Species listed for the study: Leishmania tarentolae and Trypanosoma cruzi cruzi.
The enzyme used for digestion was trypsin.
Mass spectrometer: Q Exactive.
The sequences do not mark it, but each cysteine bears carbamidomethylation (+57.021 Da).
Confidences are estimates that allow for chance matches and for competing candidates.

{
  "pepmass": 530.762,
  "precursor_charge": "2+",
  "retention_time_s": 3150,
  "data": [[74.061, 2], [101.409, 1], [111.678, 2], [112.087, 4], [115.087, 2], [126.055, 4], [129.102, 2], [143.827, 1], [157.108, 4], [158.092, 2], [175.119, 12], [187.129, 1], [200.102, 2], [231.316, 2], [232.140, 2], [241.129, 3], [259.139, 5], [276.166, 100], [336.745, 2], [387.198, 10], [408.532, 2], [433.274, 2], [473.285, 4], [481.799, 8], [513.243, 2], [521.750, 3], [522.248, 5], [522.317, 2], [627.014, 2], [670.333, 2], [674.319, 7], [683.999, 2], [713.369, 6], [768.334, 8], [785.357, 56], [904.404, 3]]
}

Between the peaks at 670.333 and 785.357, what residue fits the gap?
A gap of 115.024 fits aspartate (D), residue mass 115.027.

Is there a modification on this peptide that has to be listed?
No modifications to list.

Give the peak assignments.
ion	m/z
y1	175.12
y2	276.17
y5	674.32
b3	387.20
b5	670.33
b6	785.36
y1-H2O	157.11
y1-NH3	158.09
y2-NH3	259.14
b2-NH3	241.13
b6-NH3	768.33
prec-H2O(2+)	521.75
prec-NH3(2+)	522.25
Imm-T	74.06
Imm-R-NH3	112.09

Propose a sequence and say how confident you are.
RTEPWDTR (0.99)

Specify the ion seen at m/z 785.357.
m/z 785.357, ion b6, the first 6 residues (RTEPWD), charge 1+.

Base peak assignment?
m/z 276.166 is due to y2, that is, the last 2 residues (TR), charge 1+.

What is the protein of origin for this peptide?
Uncharacterized protein (ECC02_008616, A0A7J6XVE9, Trypanosoma cruzi), residues 148 to 155 (not unique: other genes encoding it, 3).

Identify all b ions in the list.
b3, b5 and b6.